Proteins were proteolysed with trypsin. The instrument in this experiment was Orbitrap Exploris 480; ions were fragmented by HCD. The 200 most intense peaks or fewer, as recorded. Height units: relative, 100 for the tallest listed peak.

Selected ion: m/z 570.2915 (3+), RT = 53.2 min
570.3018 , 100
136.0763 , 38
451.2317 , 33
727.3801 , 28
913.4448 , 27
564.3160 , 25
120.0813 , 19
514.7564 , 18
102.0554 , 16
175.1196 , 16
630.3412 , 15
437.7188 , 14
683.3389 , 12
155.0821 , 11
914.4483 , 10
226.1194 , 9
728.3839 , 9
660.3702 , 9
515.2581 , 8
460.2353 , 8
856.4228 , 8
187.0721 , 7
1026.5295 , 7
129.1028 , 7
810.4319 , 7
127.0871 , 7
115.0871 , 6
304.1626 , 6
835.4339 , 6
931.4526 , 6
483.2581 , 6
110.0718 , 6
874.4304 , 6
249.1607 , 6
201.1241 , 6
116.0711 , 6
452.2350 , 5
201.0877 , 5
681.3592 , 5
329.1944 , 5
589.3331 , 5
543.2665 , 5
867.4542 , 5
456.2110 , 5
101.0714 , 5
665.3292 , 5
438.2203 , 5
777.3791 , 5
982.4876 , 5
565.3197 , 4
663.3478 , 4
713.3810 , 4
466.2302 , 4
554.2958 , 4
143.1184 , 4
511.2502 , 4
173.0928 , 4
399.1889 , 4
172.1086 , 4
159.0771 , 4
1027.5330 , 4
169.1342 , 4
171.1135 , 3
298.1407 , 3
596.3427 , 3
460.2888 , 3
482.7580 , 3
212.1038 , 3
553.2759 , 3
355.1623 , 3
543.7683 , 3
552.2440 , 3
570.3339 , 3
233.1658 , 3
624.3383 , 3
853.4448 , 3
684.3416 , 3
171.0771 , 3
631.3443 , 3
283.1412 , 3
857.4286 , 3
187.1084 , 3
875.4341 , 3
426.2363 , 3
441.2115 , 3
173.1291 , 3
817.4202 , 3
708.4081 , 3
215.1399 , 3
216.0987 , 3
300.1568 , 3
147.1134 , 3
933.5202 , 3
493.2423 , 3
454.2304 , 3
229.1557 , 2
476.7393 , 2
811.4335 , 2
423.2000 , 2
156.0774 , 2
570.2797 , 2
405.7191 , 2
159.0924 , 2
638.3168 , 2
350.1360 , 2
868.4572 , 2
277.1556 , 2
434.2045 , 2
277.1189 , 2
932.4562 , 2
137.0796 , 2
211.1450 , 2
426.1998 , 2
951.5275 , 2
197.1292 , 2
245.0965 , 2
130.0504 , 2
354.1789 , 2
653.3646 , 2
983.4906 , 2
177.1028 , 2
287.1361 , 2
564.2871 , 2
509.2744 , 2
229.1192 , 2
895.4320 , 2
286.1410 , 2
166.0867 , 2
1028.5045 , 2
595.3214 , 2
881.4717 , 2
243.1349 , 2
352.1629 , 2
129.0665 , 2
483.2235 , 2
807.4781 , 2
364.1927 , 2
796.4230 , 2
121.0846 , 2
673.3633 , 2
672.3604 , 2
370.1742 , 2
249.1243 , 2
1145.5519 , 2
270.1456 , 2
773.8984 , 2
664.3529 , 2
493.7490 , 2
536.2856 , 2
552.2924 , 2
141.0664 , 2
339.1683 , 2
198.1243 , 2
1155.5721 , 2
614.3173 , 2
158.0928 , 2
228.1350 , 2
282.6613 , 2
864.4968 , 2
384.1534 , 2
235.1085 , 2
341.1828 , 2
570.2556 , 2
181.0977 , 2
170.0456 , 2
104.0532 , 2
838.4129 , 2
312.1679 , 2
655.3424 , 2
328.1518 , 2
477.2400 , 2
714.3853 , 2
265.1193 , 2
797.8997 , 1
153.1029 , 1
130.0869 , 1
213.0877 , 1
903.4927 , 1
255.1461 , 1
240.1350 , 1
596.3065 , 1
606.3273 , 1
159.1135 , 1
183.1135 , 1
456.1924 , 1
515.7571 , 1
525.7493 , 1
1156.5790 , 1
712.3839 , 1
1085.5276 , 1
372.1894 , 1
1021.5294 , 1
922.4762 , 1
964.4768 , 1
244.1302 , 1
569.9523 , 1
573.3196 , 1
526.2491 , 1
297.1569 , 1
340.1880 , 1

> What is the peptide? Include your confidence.
LSGPQAELGEYLFER (99%)

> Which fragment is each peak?
136.0763,imm Y
451.2317,y3
727.3801,y5
913.4448,y7
564.3160,y4
120.0813,imm F
102.0554,imm E
175.1196,y1
683.3389,b7
155.0821,internal GP
914.4483,y7 M+1
226.1194,y3(2+)
728.3839,y5 M+1
856.4228,y6
187.0721,internal GE
1026.5295,y8
127.0871,internal GP-CO
304.1626,y2
835.4339,b9-H2O
483.2581,b5
249.1607,internal YL-CO
201.1241,b2
452.2350,y3 M+1
201.0877,internal AE
101.0714,imm Q
665.3292,b7-H2O
982.4876,b10
565.3197,y4 M+1
466.2302,b5-NH3
554.2958,b6
143.1184,internal LG-CO
173.0928,internal AE-CO
159.0771,internal GE-CO
1027.5330,y8 M+1
171.1135,internal LG
853.4448,b9
684.3416,b7 M+1
283.1412,internal GPQ
857.4286,y6 M+1
173.1291,a2
215.1399,internal EL-CO
300.1568,internal ELG
350.1360,internal GEY
277.1556,internal YL
434.2045,y3-NH3
277.1189,internal FE
137.0796,imm Y M+1
426.1998,internal PQAE
354.1789,internal GPQA
983.4906,b10 M+1
287.1361,y2-NH3
564.2871,parent-H2O(3+)
895.4320,y7-H2O
243.1349,internal EL
364.1927,y5(2+)
796.4230,b8
121.0846,imm F M+1
370.1742,internal SGPQ
249.1243,internal FE-CO
1145.5519,b11
536.2856,b6-H2O
1155.5721,y9
158.0928,y1-NH3
282.6613,y4(2+)
838.4129,y6-H2O
655.3424,a7
240.1350,b3-H2O
596.3065,internal PQAELG
183.1135,b2-H2O
1156.5790,y9 M+1
964.4768,b10-H2O
297.1569,internal PQA

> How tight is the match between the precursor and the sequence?
The calculated m/z comes out at 570.2895, for an error of +3.4 ppm.